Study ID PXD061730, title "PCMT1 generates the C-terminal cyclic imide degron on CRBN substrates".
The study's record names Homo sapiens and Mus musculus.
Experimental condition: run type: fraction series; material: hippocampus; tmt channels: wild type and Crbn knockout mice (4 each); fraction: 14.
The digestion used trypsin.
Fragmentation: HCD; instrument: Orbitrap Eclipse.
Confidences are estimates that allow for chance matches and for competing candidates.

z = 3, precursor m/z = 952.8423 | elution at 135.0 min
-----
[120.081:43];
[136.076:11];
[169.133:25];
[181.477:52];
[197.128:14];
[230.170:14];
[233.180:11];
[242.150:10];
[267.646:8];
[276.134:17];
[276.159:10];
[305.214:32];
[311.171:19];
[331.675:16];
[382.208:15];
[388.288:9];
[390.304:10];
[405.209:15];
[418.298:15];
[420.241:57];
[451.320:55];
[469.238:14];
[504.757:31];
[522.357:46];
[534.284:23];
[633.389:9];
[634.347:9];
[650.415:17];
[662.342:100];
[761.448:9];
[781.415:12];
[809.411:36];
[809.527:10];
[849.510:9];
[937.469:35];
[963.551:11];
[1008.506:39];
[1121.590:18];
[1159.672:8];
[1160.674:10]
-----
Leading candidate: [TMTpro]-N[Deamidated]NQFQALLQYGDPVNAQQAK[TMTpro] [very likely] / [TMTpro]-NN[Deamidated]QFQALLQYGDPVNAQQAK[TMTpro] [long shot]
The doubt is over which residue is modified.
Elemental formula: C114[13C]14H200N30[15N]4O39
Theoretical neutral mass: 2855.5063 Da
Mass error: -0.4 ppm
Matched intensity: 76%
Bonds covered: 13 of 19
Measured neutral mass: 2855.505 Da
Assigned peaks (best match): 120.081 -> imm F | 136.076 -> imm Y | 169.133 -> internal PV-CO | 197.128 -> internal PV | 242.150 -> internal LQ | 276.134 -> internal QF | 305.214 -> whole tag | 311.171 -> internal PVN | 382.208 -> internal PVNA | 420.241 -> b1 | 451.320 -> y1 | 522.357 -> y2 | 534.284 -> b2 | 633.389 -> y3-NH3 | 634.347 -> a3 | 650.415 -> y3 | 662.342 -> b3 | 761.448 -> y4-NH3 | 781.415 -> a4 | 809.411 -> b4 | 849.510 -> y5 | 937.469 -> b5 | 963.551 -> y6 | 1008.506 -> b6 | 1121.590 -> b7 | 1159.672 -> y8 | 1160.674 -> y8 isotope